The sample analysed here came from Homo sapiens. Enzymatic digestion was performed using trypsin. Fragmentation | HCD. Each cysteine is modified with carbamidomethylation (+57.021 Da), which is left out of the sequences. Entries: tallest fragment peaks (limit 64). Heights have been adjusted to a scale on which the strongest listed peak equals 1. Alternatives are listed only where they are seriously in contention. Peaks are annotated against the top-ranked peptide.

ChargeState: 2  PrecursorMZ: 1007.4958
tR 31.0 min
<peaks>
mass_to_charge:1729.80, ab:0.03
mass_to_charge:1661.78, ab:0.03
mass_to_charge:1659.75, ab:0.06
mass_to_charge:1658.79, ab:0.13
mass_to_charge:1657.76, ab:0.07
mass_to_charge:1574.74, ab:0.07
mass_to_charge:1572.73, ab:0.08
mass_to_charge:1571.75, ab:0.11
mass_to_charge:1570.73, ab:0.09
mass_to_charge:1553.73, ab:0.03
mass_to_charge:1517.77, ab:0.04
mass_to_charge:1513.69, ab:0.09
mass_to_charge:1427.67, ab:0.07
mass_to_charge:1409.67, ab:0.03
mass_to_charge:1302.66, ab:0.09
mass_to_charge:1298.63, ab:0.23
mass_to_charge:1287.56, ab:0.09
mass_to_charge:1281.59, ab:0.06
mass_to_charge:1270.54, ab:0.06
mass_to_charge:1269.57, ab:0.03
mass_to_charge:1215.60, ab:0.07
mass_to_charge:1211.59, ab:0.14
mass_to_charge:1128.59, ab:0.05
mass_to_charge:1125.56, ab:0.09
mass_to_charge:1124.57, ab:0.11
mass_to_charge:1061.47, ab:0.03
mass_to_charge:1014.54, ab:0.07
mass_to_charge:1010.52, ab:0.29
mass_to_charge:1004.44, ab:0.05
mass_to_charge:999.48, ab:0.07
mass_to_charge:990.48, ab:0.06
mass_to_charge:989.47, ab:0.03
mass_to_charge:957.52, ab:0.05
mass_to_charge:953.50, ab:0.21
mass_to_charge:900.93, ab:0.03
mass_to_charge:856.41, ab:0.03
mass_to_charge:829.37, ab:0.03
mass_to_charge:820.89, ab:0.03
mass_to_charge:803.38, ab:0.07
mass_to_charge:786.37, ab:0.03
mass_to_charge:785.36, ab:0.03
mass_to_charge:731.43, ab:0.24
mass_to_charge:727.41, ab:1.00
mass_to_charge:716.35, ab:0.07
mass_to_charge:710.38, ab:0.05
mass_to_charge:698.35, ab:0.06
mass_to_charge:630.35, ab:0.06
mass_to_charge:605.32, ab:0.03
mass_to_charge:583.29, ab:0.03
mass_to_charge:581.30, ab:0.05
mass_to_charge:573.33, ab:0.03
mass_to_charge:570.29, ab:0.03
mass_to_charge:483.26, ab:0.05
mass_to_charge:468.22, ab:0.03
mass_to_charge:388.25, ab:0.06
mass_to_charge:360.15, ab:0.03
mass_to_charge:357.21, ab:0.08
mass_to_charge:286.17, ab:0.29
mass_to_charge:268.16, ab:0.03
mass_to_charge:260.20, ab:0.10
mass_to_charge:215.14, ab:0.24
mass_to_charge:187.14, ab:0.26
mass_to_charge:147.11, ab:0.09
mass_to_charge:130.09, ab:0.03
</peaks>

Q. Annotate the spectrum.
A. y1-17 130.09 | y1 147.11 | a2 187.14 | b2 215.14 | y2 260.20 | b3-18 268.16 | b3 286.17 | b4 357.21 | internal SGSQ 360.15 | y3 388.25 | internal PGGQQ 468.22 | b6-18 483.26 | b7-18 570.29 | y5 573.33 | internal PGGQQL 581.30 | y6 630.35 | b8-18 698.35 | y7-17 710.38 | b8 716.35 | y7 727.41 | b9-18 785.36 | b9 803.38 | y17-17^2 820.89 | y9 953.50 | y10 1010.52 | b12 1061.47 | y11 1124.57 | y12 1211.59 | b14-18 1269.57 | b14-17 1270.54 | y13-17 1281.59 | b14 1287.56 | y13 1298.63 | y14-17 1409.67 | y15 1513.69 | y16-17 1553.73 | y16 1570.73 | y17 1657.76

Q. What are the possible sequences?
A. TLAASGSQSSNGPEPGGQQLK
Confidence: 0.99

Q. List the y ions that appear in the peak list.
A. y1, y2, y3, y5, y6, y7, y9, y10, y11, y12, y13, y15, y16 and y17.